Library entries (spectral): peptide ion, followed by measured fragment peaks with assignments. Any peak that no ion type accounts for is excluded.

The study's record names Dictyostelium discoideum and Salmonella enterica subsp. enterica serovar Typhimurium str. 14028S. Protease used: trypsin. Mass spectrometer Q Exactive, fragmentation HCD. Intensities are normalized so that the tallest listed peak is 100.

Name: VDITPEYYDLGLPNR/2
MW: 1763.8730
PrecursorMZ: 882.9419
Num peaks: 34
136.075 10 immonium Y
143.117 9 LG-CO internal
171.112 6 LG internal
175.119 9 y1
183.149 4 LP-CO internal
187.107 5 a2
187.143 5 IT-CO internal
197.128 5 IT-H2O internal
199.107 13 TP internal
201.122 12 DI-CO internal
211.143 4 LP internal
215.102 16 b2
215.137 18 IT internal
227.102 20 PE internal
229.117 5 DI internal
312.155 8 DIT-H2O internal
328.150 3 TPE internal
328.185 14 b3
330.164 14 DIT internal
369.183 5 y3-NH3
386.213 30 y3
390.164 10 PEY internal
411.223 8 b4-H2O
429.233 20 b4
499.293 4 y4
556.318 23 y5
668.248 5 PEYYD internal
668.827 16 y11²⁺
784.432 12 y7
947.489 21 y8
1110.552 23 y9
1239.594 11 y10
1336.646 100 y11
1437.695 12 y12
How sure: 0.99

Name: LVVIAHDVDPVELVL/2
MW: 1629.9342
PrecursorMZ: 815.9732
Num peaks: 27
102.055 17 immonium E
169.133 14 PV-CO internal
185.164 35 a2
197.128 18 PV internal
213.159 37 b2
215.139 8 EL-CO internal
229.118 5 VE internal
231.170 23 y2
243.133 10 EL internal
312.155 5 VDP internal
312.226 10 b3
326.170 45 PVE internal
439.253 6 PVEL internal
441.196 7 DPVE internal
467.184 5 HDVD internal
481.767 15 b9²⁺
530.294 66 b10²⁺
579.832 8 b11²⁺
594.815 9 y11-H2O²⁺
633.405 6 b6
644.348 16 b12²⁺
748.432 10 b7
962.528 100 b9
1059.582 18 b10
1158.646 24 b11
1287.689 69 b12
1400.774 11 b13
How sure: 0.99

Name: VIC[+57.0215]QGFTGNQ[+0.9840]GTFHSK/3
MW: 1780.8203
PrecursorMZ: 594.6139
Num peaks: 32
110.071 12 immonium H
120.081 36 immonium F
129.102 14 y1-H2O
133.043 35 immonium C(cam)
147.112 8 y1
177.102 8 y3-H2O²⁺
185.164 100 a2
205.097 8 GF internal
213.159 25 b2
234.144 17 y2
274.122 7 IC[+57.0215] internal
289.096 30 C[+57.0215]Q internal
346.117 25 C[+57.0215]QG internal
371.203 17 y3
373.189 7 b3
394.190 8 y7-H2O²⁺
493.185 6 C[+57.0215]QGF internal
539.253 6 y10²⁺
619.316 7 y5
676.340 33 y6
696.317 6 y13-H2O²⁺
696.815 12 y13-NH3²⁺
776.831 6 y14-NH3²⁺
785.336 9 y14²⁺
787.371 6 y7-H2O
805.383 12 y7
919.426 7 y8
959.421 6 y9-NH3
976.446 21 y9
1060.465 5 y10-NH3
1077.494 19 y10
1281.581 19 y12
How sure: 0.95

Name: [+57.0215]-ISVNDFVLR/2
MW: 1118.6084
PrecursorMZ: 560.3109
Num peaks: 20
120.080 51 immonium F
143.117 100 a1
175.118 16 y1
185.164 23 VL-CO internal
213.158 10 VL internal
230.148 8 a2
240.133 17 b2-H2O
258.143 10 b2
263.101 3 DF internal
288.201 3 y2
339.200 3 b3-H2O
377.142 3 NDF internal
534.337 16 y4
649.362 4 y5
763.406 24 y6
845.447 8 y7-NH3
862.474 31 y7
931.490 3 y8-H2O
932.477 3 y8-NH3
949.505 52 y8
How sure: 0.85